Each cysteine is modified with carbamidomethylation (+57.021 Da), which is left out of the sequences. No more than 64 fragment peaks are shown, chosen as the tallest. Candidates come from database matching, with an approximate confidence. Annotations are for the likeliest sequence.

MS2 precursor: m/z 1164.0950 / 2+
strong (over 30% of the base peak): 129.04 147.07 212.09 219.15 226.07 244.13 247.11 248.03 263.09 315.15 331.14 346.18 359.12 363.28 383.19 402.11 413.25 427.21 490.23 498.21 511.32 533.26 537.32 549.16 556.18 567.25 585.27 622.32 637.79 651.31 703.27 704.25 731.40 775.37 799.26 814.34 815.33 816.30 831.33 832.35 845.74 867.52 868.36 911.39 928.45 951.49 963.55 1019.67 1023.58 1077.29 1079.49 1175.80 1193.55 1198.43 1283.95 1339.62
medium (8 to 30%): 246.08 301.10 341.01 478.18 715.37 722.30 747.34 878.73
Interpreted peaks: {"y1+": 147.07, "y3+": 363.28, "y5+": 533.26, "y7+": 703.27, "y8+": 816.30, "y9+": 963.55, "y11+": 1193.55, "b2+": 247.11, "b3+": 346.18, "b7+": 867.52, "y1-H2O+": 129.04, "b13-H2O++": 747.34, "a2+": 219.15, "y14-H2O++ or y14-NH3++": 722.30}
Best match: VFVYDKDPGLDDFLGIAVTDK
Estimated confidence: very high
Mods: none | Molecular formula: C108H163N23O34 | Mass error: +0.9 ppm | Bonds covered: 10 of 20 | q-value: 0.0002 | Taxon: Trichodesmium erythraeum | Precursor neutral mass: 2326.175 Da | Residues whose order the peaks leave open: V1-F2, Y4-D7, P8-L10, G15-I16, A17-V18, T19-D20

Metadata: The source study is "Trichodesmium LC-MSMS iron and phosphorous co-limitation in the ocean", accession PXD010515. Sample organism: Trichodesmium erythraeum IMS101. Recorded for this sample: strain: IMS101. Proteolysis was carried out with trypsin. Data acquired on Orbitrap Fusion. The fragment scans are low resolution (about ±0.5 m/z).